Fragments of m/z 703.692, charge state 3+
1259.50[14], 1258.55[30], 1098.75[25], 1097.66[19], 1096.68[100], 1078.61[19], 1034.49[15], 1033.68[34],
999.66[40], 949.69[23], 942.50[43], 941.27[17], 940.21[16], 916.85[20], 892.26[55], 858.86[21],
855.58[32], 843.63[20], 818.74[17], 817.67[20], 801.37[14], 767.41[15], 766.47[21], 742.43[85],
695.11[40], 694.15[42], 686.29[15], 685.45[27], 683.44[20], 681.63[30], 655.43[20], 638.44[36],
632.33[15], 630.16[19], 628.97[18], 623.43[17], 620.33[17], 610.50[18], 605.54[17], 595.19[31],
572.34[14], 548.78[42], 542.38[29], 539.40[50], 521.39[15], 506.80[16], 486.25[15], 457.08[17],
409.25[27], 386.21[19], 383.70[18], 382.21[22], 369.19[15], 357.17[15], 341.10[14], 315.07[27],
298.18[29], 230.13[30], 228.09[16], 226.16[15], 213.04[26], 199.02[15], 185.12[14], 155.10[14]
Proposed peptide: SK[+8.0142]DSLVQSC[+57.0215]PGSLSLC[+57.0215]AGVK[+8.0142] (99%)
Modifications: a heavy SILAC label on K2, carbamidomethylation on C9, carbamidomethylation on C16 and a heavy SILAC label on K20; Share of listed intensity explained: 39%; Bonds covered: 13 of 19; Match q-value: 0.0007; Protein's organism: Homo sapiens; Measured neutral mass: 2108.054 Da
Annotated peaks:
- 155.10: y1
- 382.21: y4
- 542.38: y5
- 655.43: y6
- 742.43: y7
- 855.58: y8
- 942.50: y9
- 999.66: y10
- 1096.68: y11
- 548.78: y11++
- 628.97: y12++
- 539.40: b5
- 638.44: b6
- 766.47: b7
- 383.70: b7++
- 409.25: b4-NH3
- 521.39: b5-H2O
- 1097.66: y11 M+1

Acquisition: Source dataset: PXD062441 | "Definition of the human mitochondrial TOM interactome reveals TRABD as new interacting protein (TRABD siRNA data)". Sample from Homo sapiens. Sample details: strain: HEK293 Flp-In T-REx; material: whole cell lysate; medium: SILAC DMEM high glucose with 10% dialyzed FBS; time: 72 h after siRNA transfection; silac mix: TRABD siRNA versus non-targeting siRNA. Digestion was done with trypsin. Fragmentation by HCD; spectra measured on Orbitrap Ascend. Expect fragment mass errors of up to 0.5 m/z.